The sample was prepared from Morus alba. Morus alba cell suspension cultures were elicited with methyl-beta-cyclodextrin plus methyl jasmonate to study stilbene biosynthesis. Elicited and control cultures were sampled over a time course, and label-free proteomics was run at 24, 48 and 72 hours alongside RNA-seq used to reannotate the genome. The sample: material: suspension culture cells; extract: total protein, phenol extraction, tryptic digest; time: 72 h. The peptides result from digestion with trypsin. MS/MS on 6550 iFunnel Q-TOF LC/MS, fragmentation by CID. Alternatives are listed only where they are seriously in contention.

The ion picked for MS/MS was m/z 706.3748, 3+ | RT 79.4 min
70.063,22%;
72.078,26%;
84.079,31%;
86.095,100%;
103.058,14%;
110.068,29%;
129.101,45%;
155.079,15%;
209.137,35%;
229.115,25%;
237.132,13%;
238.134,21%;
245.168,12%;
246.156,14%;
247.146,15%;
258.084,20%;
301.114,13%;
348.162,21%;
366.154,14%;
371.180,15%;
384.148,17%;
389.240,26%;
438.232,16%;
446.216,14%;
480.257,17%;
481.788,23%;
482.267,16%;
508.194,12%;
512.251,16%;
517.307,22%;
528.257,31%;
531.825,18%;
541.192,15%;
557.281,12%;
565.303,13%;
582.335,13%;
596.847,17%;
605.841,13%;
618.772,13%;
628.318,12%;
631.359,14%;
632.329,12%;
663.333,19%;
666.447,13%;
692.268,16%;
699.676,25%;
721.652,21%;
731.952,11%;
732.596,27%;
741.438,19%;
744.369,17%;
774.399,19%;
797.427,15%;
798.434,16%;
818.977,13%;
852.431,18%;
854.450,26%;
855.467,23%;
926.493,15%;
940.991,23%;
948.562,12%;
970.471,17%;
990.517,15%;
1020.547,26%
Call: HVELFDLDKNEFIQLTR [99%]
Modified residues: none | Elemental formula: C96H149N25O29 | Calculated monoisotopic mass: 2116.0953 Da | Precursor error: +3.4 ppm | Intensity explained: 32% | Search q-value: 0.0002 | Precursor neutral mass: 2116.103 Da
What each peak is: L/I immonium (86.10) | a2 (209.14) | H immonium (110.07) | b7 (854.45) | y8 (1020.55) | y6^2+ (389.24) | V immonium (72.08) | y15^2+ (940.99) | y4 (517.31) | b3-18 (348.16) | b12^2+ (744.37) | b6^2+ (371.18) | y16^2+ (990.52) | b2 (237.13) | y10^2+ (632.33)